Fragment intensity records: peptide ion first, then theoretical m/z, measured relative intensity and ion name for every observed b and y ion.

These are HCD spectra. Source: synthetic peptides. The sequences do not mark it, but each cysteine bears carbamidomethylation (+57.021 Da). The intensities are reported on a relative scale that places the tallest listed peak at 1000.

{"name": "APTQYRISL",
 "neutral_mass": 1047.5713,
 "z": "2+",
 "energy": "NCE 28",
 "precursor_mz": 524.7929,
 "mz_values": [132.102, 169.097, 219.134, 270.145, 332.218, 359.188, 390.224, 398.203, 415.730, 440.748, 459.246, 488.319, 489.274, 561.267, 651.382, 717.368, 779.441, 830.452, 880.489, 917.484, 977.541],
 "intensity_values": [59, 172, 104, 61, 10, 29, 26, 44, 22, 62, 90, 87, 1000, 12, 384, 37, 359, 48, 752, 34, 73],
 "ion": ["y1", "b2", "y2", "b3", "y3", "b6²⁺", "y6²⁺", "b4", "b7²⁺", "y7²⁺", "b8²⁺", "y4", "y8²⁺", "b5", "y5", "b6", "y6", "b7", "y7", "b8", "y8"]}

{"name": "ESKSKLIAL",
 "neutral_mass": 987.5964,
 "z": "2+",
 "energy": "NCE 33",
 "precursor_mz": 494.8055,
 "mz_values": [132.102, 203.139, 217.082, 316.223, 345.177, 386.768, 429.258, 430.284, 432.209, 557.402, 560.304, 644.434, 673.388, 772.529, 786.472, 857.509, 859.561],
 "intensity_values": [769, 1000, 35, 34, 28, 85, 134, 137, 46, 62, 91, 257, 183, 112, 192, 129, 40],
 "ion": ["y1", "y2", "b2", "y3", "b3", "y7²⁺", "b8²⁺", "y8²⁺", "b4", "y5", "b5", "y6", "b6", "y7", "b7", "b8", "y8"]}

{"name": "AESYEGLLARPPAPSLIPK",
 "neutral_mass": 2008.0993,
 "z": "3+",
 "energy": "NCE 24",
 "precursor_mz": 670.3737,
 "mz_values": [147.113, 201.087, 244.166, 288.119, 451.182, 460.284, 538.335, 545.780, 573.853, 630.395, 642.833, 686.937, 715.448, 779.969, 861.501, 905.017, 919.561],
 "intensity_values": [35, 95, 214, 52, 26, 61, 90, 22, 272, 591, 55, 79, 1000, 583, 203, 350, 102],
 "ion": ["y1", "b2", "y2", "b3", "b4", "y9²⁺", "y10²⁺", "b10²⁺", "y11²⁺", "y12²⁺", "b12²⁺", "y13²⁺", "y14²⁺", "y15²⁺", "y16²⁺", "y17²⁺", "y9"]}

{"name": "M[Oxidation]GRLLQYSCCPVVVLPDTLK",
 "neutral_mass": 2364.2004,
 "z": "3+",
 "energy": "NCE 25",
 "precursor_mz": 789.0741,
 "mz_values": [147.113, 439.731, 483.247, 540.837, 573.324, 587.333, 620.852, 643.278, 686.408, 700.867, 715.392, 741.339, 785.477, 790.873, 840.407, 878.455, 884.545, 965.487, 983.614, 1080.666, 1125.518, 1240.697, 1285.549, 1400.728],
 "intensity_values": [85, 82, 124, 347, 382, 141, 205, 208, 329, 70, 235, 253, 644, 179, 73, 189, 646, 181, 129, 1000, 161, 117, 277, 51],
 "ion": ["y1", "b7²⁺", "b8²⁺", "y10²⁺", "y5", "b5", "y11²⁺", "b10²⁺", "y6", "y12²⁺", "b6", "b12²⁺", "y7", "b13²⁺", "b14²⁺", "b7", "y8", "b8", "y9", "y10", "b9", "y11", "b10", "y12"]}

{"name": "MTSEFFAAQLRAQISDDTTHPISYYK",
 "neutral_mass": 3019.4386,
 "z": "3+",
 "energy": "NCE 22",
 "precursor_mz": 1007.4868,
 "mz_values": [147.113, 233.095, 310.176, 449.170, 555.285, 560.271, 596.238, 612.798, 713.828, 743.307, 770.408, 797.906, 907.467, 947.968, 1004.510, 1013.440, 1068.540, 1104.058, 1126.026, 1126.524, 1139.577, 1213.111, 1224.589, 1231.094, 1286.645, 1339.616, 1351.167, 1394.682, 1426.649, 1437.674, 1445.206, 1539.733],
 "intensity_values": [93, 265, 84, 207, 115, 148, 234, 107, 101, 135, 454, 116, 155, 225, 403, 125, 393, 740, 397, 451, 947, 1000, 141, 115, 506, 95, 113, 514, 150, 144, 249, 100],
 "ion": ["y1", "b2", "y2", "b4", "y9²⁺", "y4", "b5", "y10²⁺", "y12²⁺", "b6", "y6", "b14²⁺", "y7", "y16²⁺", "y17²⁺", "b9", "y18²⁺", "y19²⁺", "b20²⁺", "b10", "y20²⁺", "y21²⁺", "y10", "b22²⁺", "y22²⁺", "y11", "y23²⁺", "y24²⁺", "y12", "b25²⁺", "y25²⁺", "y13"]}

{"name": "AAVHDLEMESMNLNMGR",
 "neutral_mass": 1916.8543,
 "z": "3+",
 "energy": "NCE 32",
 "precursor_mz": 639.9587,
 "mz_values": [143.081, 175.119, 232.140, 242.150, 304.164, 363.181, 368.685, 379.209, 418.199, 434.205, 477.224, 494.236, 498.726, 542.242, 590.308, 607.320, 704.351, 721.326, 736.362, 835.391, 867.403, 922.423, 996.445, 1051.466, 1083.478, 1182.506, 1311.549, 1328.561],
 "intensity_values": [101, 136, 141, 27, 16, 242, 55, 128, 19, 31, 780, 228, 57, 49, 524, 299, 1000, 20, 867, 275, 354, 385, 195, 94, 183, 19, 16, 29],
 "ion": ["b2", "y1", "y2", "b3", "b6²⁺", "y3", "b7²⁺", "b4", "y7²⁺", "b8²⁺", "y4", "b5", "b9²⁺", "b10²⁺", "y5", "b6", "y6", "b13²⁺", "b7", "y7", "b8", "y8", "b9", "y9", "b10", "y10", "y11", "b12"]}

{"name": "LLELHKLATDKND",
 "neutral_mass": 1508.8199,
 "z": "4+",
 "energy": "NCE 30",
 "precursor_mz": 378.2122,
 "mz_values": [134.045, 227.175, 248.088, 376.183, 385.544, 466.253, 491.210, 521.270, 577.812, 592.257, 642.333, 663.294, 776.378, 904.473],
 "intensity_values": [729, 270, 388, 376, 188, 285, 503, 1000, 569, 332, 613, 371, 402, 362],
 "ion": ["y1", "b2", "y2", "y3", "y10³⁺", "y12³⁺", "y4", "y9²⁺", "y10²⁺", "y5", "y11²⁺", "y6", "y7", "y8"]}

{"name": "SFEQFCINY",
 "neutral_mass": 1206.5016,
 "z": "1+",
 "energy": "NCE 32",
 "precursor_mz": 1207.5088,
 "mz_values": [182.081, 235.108, 296.124, 364.150, 409.208, 492.209, 569.239, 639.277, 716.307, 799.308, 912.392],
 "intensity_values": [35, 1000, 248, 861, 70, 765, 79, 703, 28, 157, 22],
 "ion": ["y1", "b2", "y2", "b3", "y3", "b4", "y4", "b5", "y5", "b6", "b7"]}